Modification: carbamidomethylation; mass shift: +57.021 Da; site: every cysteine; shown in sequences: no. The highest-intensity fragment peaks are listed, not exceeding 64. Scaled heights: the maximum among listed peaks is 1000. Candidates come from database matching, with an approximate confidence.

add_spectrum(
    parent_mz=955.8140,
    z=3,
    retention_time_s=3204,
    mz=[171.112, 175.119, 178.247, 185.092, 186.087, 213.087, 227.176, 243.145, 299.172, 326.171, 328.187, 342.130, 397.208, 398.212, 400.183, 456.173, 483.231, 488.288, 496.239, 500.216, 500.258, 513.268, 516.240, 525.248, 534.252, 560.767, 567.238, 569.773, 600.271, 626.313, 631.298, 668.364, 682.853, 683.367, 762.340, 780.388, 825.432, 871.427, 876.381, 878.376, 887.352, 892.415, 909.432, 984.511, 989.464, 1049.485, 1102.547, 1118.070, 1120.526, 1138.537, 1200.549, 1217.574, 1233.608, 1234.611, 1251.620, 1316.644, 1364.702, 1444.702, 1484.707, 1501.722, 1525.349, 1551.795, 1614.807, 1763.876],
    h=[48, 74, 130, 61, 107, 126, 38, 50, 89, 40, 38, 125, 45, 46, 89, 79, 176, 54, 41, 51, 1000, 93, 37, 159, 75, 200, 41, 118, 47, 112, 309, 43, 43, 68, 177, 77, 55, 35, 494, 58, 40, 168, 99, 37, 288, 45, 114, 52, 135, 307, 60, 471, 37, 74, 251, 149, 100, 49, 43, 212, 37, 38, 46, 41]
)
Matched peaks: 175.119 -> y1, 500.258 -> y4, 631.298 -> y5, 762.340 -> y6, 876.381 -> y7, 989.464 -> y8, 1102.547 -> y9, 1217.574 -> y10, 1316.644 -> y11, 1444.702 -> y12, 1501.722 -> y13, 1614.807 -> y14, 1138.537 -> b11, 569.773 -> b11²⁺, 1251.620 -> b12, 626.313 -> b12²⁺, 1364.702 -> b13, 682.853 -> b13²⁺, 1763.876 -> b17, 1118.070 -> b21²⁺, 483.231 -> y4-NH3, 1200.549 -> y10-NH3, 1484.707 -> y13-NH3, 1120.526 -> b11-H2O, 560.767 -> b11-H2O²⁺, 1233.608 -> b12-H2O, 171.112 -> internal LG, 186.087 -> internal GQ, 227.176 -> internal IL, 243.145 -> internal NK, 299.172 -> internal LGQ, 326.171 -> internal PVE, 328.187 -> internal VDI, 400.183 -> internal GQVD
ID: DAENKPVEGTPILGQVDILNMMPNNR (98%)
Modifications: none
Chemical formula: C121H201N35O41S2
Theoretical neutral mass: 2864.4161 Da
Precursor error: +1.4 ppm
Matched intensity: 73%
Cleavages seen: 13 of 25
Residues whose order the peaks leave open: D1-P11, P23-N25

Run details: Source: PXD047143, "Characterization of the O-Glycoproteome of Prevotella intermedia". The sample originates from Prevotella intermedia ATCC 25611 = DSM 20706. Recorded for this sample: strain: ATCC 25611. Enzyme: trypsin. Instrument used: Orbitrap Fusion Lumos.